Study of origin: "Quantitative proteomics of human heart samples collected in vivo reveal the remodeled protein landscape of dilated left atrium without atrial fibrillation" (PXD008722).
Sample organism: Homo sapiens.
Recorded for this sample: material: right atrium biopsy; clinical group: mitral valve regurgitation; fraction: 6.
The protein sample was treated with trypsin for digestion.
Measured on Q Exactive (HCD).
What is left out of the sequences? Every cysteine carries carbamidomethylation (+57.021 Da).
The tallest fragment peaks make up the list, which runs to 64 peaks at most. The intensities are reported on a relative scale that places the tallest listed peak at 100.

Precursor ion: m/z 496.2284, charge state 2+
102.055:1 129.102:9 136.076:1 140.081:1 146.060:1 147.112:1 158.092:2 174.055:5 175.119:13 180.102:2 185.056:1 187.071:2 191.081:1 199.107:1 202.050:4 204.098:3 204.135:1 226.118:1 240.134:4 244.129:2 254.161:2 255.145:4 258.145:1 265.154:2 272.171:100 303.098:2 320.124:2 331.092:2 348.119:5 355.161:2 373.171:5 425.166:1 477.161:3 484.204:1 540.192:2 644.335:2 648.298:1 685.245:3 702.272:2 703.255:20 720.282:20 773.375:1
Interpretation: W[Dioxidation]EEKDPR
Est. probability: 90%
Molecular formula: C42H62N12O16
Monoisotopic mass: 990.4407 Da
Matched intensity: 81%
Source protein: NADH dehydrogenase [ubiquinone] 1 alpha subcomplex subunit 8 (NDUFA8, P51970)
Position in protein: 48-54
Stretches of unproven order: K4-D5
Fragment ions:
ion	m/z
y2	272.171
b5	720.282
b5-NH3	703.255
y1	175.119
internal EKD	373.171
b2	348.119
y2-NH3	255.145
internal EK-H2O	240.134
b3	477.161
y2-H2O	254.161
internal KD	244.129
y5	644.335
internal EKD-H2O	355.161
a2	320.124
b5-H2O	702.272
y1-NH3	158.092
internal EK	258.145
y6	773.375
immonium E	102.055
a1	191.081